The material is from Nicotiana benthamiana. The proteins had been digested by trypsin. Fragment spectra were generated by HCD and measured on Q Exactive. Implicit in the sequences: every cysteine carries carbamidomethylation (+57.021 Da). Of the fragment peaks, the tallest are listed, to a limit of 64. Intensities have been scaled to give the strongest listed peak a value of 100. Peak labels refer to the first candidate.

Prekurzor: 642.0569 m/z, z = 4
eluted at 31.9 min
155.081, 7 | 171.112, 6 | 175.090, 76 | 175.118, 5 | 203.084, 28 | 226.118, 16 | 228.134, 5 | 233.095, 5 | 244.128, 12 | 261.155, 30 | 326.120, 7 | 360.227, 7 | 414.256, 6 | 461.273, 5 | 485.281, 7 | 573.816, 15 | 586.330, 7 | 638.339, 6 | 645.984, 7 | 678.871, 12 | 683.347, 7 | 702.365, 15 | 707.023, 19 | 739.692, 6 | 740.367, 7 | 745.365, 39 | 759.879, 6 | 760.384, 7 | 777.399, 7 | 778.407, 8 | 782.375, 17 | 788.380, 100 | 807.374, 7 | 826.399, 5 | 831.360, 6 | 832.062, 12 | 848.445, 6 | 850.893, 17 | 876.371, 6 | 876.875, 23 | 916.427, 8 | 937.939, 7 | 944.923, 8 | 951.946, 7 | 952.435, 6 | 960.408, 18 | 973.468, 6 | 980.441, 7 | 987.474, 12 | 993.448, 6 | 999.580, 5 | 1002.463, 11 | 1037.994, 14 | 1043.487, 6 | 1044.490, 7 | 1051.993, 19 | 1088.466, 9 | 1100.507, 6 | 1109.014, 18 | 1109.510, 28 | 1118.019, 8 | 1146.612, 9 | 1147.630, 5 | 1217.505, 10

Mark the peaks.
175.090 -> a2, 203.084 -> b2, 244.128 -> y2-NH3, 261.155 -> y2, 360.227 -> y3, 414.256 -> y7++, 461.273 -> y4, 573.816 -> y10++, 638.339 -> y11++, 683.347 -> y18+++, 702.365 -> y13++, 707.023 -> y19+++, 745.365 -> y20+++, 759.879 -> y14++, 760.384 -> y14++ M+1, 788.380 -> y21+++, 832.062 -> y22+++, 916.427 -> b8, 1146.612 -> y10

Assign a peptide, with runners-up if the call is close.
1) AMEDAIREMDGAEFGDRPITVNK (prob. 0.99)

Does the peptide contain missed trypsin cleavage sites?
1, C-terminal to R7.

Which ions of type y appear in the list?
y2, y3, y4, y7, y10, y11, y13, y14, y18, y19, y20, y21 and y22.